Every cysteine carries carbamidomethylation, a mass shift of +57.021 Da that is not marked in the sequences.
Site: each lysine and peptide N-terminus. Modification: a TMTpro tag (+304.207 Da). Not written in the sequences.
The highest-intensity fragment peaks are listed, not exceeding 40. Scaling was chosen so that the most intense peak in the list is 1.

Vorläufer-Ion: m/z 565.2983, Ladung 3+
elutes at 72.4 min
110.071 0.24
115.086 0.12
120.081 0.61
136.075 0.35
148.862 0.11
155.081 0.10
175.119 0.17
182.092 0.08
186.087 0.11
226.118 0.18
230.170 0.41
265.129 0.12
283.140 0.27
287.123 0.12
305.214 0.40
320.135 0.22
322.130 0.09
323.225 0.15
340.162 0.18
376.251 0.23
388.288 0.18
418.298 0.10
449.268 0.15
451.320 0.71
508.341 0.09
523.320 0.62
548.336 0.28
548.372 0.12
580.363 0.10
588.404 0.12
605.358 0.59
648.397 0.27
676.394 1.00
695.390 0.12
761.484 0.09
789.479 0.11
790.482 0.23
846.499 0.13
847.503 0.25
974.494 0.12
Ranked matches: {"AFPMTM(ox)DEK": "toss-up", "AFPM(ox)TMDEK": "toss-up"}
The site of the modification is ambiguous.
Observed mass: 1692.873 Da
Peaks accounted for under the best match: 451.320 y1; 580.363 y2; 695.390 y3; 376.251 b1; 523.320 b2; 120.081 immonium F; 305.214 intact tag

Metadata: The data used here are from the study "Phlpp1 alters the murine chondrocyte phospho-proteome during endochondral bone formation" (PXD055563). Species sampled: Mus musculus. The proteins had been digested by trypsin. Instrument of acquisition: Orbitrap Fusion Lumos.